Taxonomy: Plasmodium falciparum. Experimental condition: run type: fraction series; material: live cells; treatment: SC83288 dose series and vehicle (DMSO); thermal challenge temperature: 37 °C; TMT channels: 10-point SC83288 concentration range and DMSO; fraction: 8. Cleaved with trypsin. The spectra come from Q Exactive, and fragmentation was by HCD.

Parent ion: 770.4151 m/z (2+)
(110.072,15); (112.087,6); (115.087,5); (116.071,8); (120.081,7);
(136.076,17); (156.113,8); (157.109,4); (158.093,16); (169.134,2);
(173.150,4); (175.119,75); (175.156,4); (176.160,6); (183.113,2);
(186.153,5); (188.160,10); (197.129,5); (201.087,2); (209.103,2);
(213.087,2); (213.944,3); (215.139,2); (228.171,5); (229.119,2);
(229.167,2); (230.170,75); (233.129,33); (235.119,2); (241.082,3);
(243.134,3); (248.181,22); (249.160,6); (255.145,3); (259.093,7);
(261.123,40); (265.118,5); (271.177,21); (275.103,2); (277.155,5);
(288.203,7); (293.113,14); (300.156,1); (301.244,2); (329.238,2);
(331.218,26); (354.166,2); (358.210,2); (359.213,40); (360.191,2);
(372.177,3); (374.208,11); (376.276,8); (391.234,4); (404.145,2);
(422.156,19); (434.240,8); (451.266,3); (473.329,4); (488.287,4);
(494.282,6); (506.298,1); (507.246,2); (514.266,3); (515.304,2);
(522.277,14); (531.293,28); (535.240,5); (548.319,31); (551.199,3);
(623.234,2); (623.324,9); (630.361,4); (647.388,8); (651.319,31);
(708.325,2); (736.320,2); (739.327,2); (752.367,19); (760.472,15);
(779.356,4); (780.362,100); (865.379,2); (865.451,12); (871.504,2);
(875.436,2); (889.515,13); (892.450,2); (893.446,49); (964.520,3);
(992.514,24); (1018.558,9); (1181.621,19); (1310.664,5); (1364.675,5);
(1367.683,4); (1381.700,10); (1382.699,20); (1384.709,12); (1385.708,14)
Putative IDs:
* (tmt)-EYEEIVPYLR [99%]
Mods: a TMT 6/10/11-plex tag on the N-terminus; Theoretical neutral mass: 1538.8183 Da; Share of listed intensity explained: 78%; Bond coverage: 9 of 9; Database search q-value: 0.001; Stretches of unproven order: none
Fragment assignments: b4 at 780.362 | y1 at 175.119 | cleaved tag at 230.170 | b5 at 893.446 | b1 at 359.213 | internal PY at 261.123 | internal PY-CO at 233.129 | b3 at 651.319 | y4 at 548.319 | y4-NH3 at 531.293 | a1 at 331.218 | b6 at 992.514 | y2-NH3 at 271.177 | internal YEE at 422.156 | a4 at 752.367 | y9 at 1181.621 | Y immonium at 136.076 | y1-NH3 at 158.093 | y6 at 760.472 | internal YE at 293.113 | b2 at 522.277 | y7 at 889.515 | a5 at 865.451 | internal PYL at 374.208 | a3 at 623.324 | y8 at 1018.558 | y3-NH3 at 434.240 | y5 at 647.388 | y2 at 288.203 | internal EE at 259.093 | a2 at 494.282 | internal YL-CO at 249.160 | R-NH3 immonium at 112.087 | internal YE-CO at 265.118 | internal YL at 277.155 | internal VP at 197.129 | internal YEEI at 535.240 | y5-NH3 at 630.361 | y1-H2O at 157.109 | internal EE-H2O at 241.082 | internal EEI at 372.177 | a6 at 964.520 | y3 at 451.266 | internal EI at 243.134 | internal EEI-H2O at 354.166 | internal EI-CO at 215.139 | internal YEE-H2O at 404.145 | internal VPY at 360.191 | y7-H2O at 871.504 | internal VP-CO at 169.134 | internal YE-H2O at 275.103 | b5-H2O at 875.436